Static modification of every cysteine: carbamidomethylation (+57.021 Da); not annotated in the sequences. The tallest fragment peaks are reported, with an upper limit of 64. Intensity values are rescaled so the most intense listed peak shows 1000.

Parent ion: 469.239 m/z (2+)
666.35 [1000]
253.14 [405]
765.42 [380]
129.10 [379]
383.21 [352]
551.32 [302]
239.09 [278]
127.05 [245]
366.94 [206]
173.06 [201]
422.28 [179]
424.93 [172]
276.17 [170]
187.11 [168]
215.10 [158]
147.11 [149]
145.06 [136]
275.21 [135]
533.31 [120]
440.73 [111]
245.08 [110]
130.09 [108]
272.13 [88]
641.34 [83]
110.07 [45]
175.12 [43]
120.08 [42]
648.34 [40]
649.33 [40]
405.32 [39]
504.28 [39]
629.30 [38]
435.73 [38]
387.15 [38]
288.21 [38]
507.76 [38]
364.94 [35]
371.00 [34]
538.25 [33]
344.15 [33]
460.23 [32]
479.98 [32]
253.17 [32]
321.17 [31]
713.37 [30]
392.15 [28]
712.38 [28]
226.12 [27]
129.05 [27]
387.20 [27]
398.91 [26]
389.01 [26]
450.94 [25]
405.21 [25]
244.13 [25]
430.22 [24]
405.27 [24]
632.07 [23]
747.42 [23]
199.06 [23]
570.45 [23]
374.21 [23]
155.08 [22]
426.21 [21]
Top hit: GDVDEFKK, confident
Backbone bonds with an ion: 7 of 7
From protein: Protein FAM118B (FAM118B, Q9BPY3)
Protein's organism: Homo sapiens
Neutral mass: 936.463 Da
Residues whose order the peaks leave open: none
Annotation: 147.11 (y1); 275.21 (y2); 422.28 (y3); 551.32 (y4); 666.35 (y5); 765.42 (y6); 383.21 (y6++); 440.73 (y7++); 173.06 (b2); 272.13 (b3); 387.15 (b4); 129.10 (y1-H2O); 130.09 (y1-NH3); 533.31 (y4-H2O); 648.34 (y5-H2O); 747.42 (y6-H2O); 374.21 (y6-H2O++); 145.06 (a2); 244.13 (a3); 460.23 (parent-H2O++); 187.11 (int. DV-CO); 215.10 (int. DV); 245.08 (int. DE); 276.17 (int. FK); 344.15 (int. VDE); 392.15 (int. DEF); 120.08 (immonium F)

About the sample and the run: Material from Homo sapiens was analysed. Digestion protease: trypsin. Fragment ions were generated by HCD.